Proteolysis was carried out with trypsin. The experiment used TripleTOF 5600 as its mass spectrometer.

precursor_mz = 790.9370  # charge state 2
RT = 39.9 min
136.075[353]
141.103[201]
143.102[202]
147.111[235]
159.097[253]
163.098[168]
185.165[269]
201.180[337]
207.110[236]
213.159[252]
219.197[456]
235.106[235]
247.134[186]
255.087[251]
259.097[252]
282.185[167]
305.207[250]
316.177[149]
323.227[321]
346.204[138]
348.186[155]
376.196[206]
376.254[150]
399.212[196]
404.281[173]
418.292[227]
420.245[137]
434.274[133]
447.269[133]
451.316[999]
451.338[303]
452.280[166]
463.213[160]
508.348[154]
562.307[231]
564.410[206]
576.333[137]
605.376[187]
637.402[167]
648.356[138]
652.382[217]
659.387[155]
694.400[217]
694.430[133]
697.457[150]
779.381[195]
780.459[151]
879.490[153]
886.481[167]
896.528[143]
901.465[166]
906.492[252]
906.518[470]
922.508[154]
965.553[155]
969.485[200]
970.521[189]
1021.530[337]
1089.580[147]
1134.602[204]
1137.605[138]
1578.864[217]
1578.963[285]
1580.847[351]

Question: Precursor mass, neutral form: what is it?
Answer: Take the m/z, subtract 1.00728, multiply what remains by 2, and you get 1579.859 Da.

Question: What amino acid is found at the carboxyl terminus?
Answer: K, lysine.

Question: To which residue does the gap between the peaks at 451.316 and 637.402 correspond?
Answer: The step is 186.086; tryptophan (W) has residue mass 186.079 and matches it.

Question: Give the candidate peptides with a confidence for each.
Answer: IVSFLDPDGWK[iTRAQ8plex]
Confidence: confident

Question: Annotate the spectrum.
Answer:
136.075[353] [?]
141.103[201] [?]
143.102[202] [?]
147.111[235] [?]
159.097[253] [?]
163.098[168] [?]
185.165[269] [a2]
201.180[337] [?]
207.110[236] [?]
213.159[252] [b2]
219.197[456] [?]
235.106[235] [?]
247.134[186] [?]
255.087[251] [?]
259.097[252] [?]
282.185[167] [b3-H2O]
305.207[250] [?]
316.177[149] [?]
323.227[321] [?]
346.204[138] [?]
348.186[155] [?]
376.196[206] [?]
376.254[150] [?]
399.212[196] [?]
404.281[173] [?]
418.292[227] [?]
420.245[137] [?]
434.274[133] [?]
447.269[133] [b4]
451.316[999] [y1]
451.338[303] [?]
452.280[166] [?]
463.213[160] [?]
508.348[154] [?]
562.307[231] [?]
564.410[206] [?]
576.333[137] [?]
605.376[187] [?]
637.402[167] [y2]
648.356[138] [?]
652.382[217] [?]
659.387[155] [?]
694.400[217] [?]
694.430[133] [y3]
697.457[150] [?]
779.381[195] [?]
780.459[151] [?]
879.490[153] [?]
886.481[167] [?]
896.528[143] [?]
901.465[166] [?]
906.492[252] [y5]
906.518[470] [?]
922.508[154] [?]
965.553[155] [?]
969.485[200] [?]
970.521[189] [?]
1021.530[337] [y6]
1089.580[147] [?]
1134.602[204] [y7]
1137.605[138] [?]
1578.864[217] [?]
1578.963[285] [?]
1580.847[351] [?]

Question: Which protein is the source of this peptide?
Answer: Lactoylglutathione lyase (Ahy_A04g021207, A0A445DJL0), residues 263 to 273.

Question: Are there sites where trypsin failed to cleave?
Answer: None present.

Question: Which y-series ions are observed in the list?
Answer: y1, y2, y3, y5, y6 and y7.

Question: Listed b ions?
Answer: b2 and b4.